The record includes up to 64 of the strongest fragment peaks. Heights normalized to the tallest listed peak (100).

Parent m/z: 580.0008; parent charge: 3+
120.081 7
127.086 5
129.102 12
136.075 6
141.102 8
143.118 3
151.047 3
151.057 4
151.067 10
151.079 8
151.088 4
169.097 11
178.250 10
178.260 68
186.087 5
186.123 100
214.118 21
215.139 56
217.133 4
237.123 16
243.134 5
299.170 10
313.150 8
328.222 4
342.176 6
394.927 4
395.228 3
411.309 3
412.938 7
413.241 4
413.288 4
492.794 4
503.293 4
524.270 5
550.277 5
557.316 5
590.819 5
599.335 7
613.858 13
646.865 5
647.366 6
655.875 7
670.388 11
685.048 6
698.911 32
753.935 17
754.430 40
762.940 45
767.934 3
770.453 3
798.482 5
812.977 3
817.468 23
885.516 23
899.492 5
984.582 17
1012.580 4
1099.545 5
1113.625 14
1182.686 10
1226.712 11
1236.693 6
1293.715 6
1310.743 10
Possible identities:
- NVQGILEVSKARDIPV: high
PTMs: none
Chemical formula: C76H132N22O24
Error: +1.2 ppm
Backbone bonds with an ion: 10 of 15
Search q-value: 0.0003
Neutral mass: 1736.981 Da
Order not shown by the fragments: N1-V2, G4-I5, A11-D13, P15-V16
Peak assignments:
215.14	y_2
328.22	y_3
670.39	y_6
798.48	y_7
885.52	y_8
984.58	y_9
492.79	y_9^2
1113.63	y_10
557.32	y_10^2
1226.71	y_11
613.86	y_11^2
698.91	y_13^2
762.94	y_14^2
214.12	b_2
342.18	b_3
753.94	y_14-18^2
754.43	y_14-17^2
186.12	a_2
186.09	QG internal
243.13	LE internal
299.17	QGI internal
413.24	GILE internal

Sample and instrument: The sample comes from Homo sapiens. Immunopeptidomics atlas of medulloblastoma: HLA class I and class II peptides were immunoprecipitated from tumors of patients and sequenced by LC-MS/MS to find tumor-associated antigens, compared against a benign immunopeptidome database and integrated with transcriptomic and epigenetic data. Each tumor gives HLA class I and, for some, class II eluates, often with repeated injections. The workflow contained no protease digestion step. How were the spectra acquired? On Orbitrap Fusion Lumos, using HCD.